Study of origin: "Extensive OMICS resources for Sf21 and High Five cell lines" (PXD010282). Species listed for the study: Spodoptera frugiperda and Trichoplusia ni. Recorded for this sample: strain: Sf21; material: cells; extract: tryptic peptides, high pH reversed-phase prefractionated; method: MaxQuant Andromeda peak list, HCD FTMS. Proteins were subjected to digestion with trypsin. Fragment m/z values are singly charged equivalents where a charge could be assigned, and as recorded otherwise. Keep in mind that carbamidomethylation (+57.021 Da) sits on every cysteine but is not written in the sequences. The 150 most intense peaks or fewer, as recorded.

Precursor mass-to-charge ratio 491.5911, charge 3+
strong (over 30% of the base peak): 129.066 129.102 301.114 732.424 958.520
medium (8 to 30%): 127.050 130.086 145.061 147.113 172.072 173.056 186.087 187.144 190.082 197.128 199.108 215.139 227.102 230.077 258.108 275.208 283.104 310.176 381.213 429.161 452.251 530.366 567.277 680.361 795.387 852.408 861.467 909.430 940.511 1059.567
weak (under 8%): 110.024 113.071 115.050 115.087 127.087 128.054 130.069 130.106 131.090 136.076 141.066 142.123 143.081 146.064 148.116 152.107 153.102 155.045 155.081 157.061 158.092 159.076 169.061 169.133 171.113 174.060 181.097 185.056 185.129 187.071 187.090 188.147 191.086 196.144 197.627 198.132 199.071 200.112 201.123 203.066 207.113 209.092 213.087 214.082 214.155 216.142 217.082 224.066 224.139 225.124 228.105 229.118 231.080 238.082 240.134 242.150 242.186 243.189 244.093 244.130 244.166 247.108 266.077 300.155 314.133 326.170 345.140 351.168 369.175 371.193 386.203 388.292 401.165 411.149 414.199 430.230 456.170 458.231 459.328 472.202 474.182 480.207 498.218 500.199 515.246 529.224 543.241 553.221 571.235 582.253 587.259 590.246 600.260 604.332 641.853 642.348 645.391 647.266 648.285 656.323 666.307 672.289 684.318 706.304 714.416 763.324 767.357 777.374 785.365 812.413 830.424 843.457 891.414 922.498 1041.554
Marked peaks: y1 = 147.113 | y2 = 275.208 | y3 = 388.292 | y4 = 459.328 | y5 = 530.366 | y6 = 645.391 | y7 = 732.424 | y8 = 861.467 | y9 = 958.520 | y10 = 1059.567 | b2 = 173.056 | b3 = 301.114 | b4 = 414.199 | b5 = 515.246 | y1-H2O = 129.102 | y1-NH3 = 130.086 | y7-H2O = 714.416 | y8-H2O = 843.457 | y9-H2O = 940.511 | y10-H2O = 1041.554 | y12-H2O++ = 641.853 | y12-NH3++ = 642.348 | b2-H2O = 155.045 | b3-H2O = 283.104 | b5-NH3 = 498.218 | a2 = 145.061 | a4 = 386.203 | int DAA = 258.108 | int PES = 314.133 | int SDAA = 345.140 | int DAAL = 371.193 | int PESD = 429.161 | int PESDA = 500.199 | int PESDAA = 571.235 | y1-H2O isotope = 130.106 | y1-NH3 isotope = 131.090 | a2 isotope = 146.064 | y1 isotope = 148.116 | b2 isotope = 174.060
Peptide call: DGQITPESDAALKK
Match confidence: 0.99
Monoisotopic mass: 1471.7518 Da
Error: -0.2 ppm
Share of listed intensity explained: 47%
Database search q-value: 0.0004
Protein's organism: Spodoptera frugiperda
Precursor neutral mass: 1471.751 Da
Residues the ladder does not order: D1-G2